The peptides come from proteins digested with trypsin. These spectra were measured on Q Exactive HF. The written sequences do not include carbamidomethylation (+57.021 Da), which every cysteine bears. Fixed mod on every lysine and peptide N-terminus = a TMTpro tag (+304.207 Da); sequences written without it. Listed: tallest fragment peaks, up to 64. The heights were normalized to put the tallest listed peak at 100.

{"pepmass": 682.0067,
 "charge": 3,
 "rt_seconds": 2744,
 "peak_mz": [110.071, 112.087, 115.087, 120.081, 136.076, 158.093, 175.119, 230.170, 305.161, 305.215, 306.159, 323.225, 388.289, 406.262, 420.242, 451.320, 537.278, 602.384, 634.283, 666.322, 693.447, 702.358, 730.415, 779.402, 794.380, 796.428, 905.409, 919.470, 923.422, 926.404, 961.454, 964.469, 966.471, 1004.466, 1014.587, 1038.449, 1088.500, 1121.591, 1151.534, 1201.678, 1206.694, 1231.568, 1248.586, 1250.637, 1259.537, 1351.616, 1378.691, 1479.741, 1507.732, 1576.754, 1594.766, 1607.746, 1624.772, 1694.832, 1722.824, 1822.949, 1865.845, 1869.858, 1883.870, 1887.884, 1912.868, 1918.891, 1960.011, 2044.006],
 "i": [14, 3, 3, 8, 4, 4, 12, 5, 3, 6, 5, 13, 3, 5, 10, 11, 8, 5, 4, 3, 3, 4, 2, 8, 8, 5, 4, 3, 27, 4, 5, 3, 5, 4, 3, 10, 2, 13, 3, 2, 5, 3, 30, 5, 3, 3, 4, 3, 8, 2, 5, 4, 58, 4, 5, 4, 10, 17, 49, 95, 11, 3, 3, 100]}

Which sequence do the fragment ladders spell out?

Precursor record: m/z 682.0067 | charge 3+ | neutral mass 2042.998 Da.

y ions read from the C-terminal end; the starting point is water plus a proton (19.018):
y1 175.119: +156.101 = R
y ion 537.278: +362.159 = a gap (residues unknown)
y ion 666.322: +129.044 = E
y ion 794.380: +128.058 = Q
y ion 923.422: +129.042 = E
y ion 1038.449: +115.027 = D
y ion 1151.534: +113.085 = L/I
y ion 1248.586: +97.052 = P
y ion 1624.772: +376.186 = a gap (residues unknown)
Taking the last y ion from MH+ leaves 419.23 = D with the terminal +304.21

b-ion series, N-terminus onward, starting at 1.007 (a proton):
b1 420.242: +419.235 = D with the terminal +304.21
b ion 796.428: +376.186 = a gap (residues unknown)
b ion 1121.591: +325.163 = a gap (residues unknown)
b ion 1250.637: +129.046 = E
b ion 1378.691: +128.054 = Q
b ion 1507.732: +129.041 = E
b ion 1594.766: +87.034 = S
b ion 1722.824: +128.058 = Q
From the last b ion up to MH+ less water: 303.17 = tentatively F + R, order unknown

Between the cleavages of b 1722.824 and y 175.119, by the precursor mass: 147.07 = F

What the steps support is D[376.186 Da]PLDEQESQFR; they leave the rest open. L = Leu or Ile.

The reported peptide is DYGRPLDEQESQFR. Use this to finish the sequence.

Gap 376.186 -> YGR (376.186)
Calculated mass 2042.998 Da; observed 2042.998 Da.

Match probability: 99%
Fragment ions: parent at 2044.006, y(13) at 1624.772, y(10) at 1248.586, y(7) at 923.422, b(7) at 1121.591, y(1) at 175.119, b(1) at 420.242, y(8) at 1038.449, y(4) at 537.278, b(4)-NH3 at 779.402, b(10) at 1507.732, y(6) at 794.380, F immonium at 120.081, intact tag at 305.215, b(12) at 1722.824, b(4) at 796.428, b(11) at 1594.766, b(8) at 1250.637, y(7)-H2O at 905.409, a(12) at 1694.832, y(13)-NH3 at 1607.746, y(1)-NH3 at 158.093, b(9) at 1378.691, Y immonium at 136.076, y(5) at 666.322, R-NH3 immonium at 112.087, a(10) at 1479.741, y(2)-NH3 at 305.161, y(9) at 1151.534, y(10)-NH3 at 1231.568, b(11)-H2O at 1576.754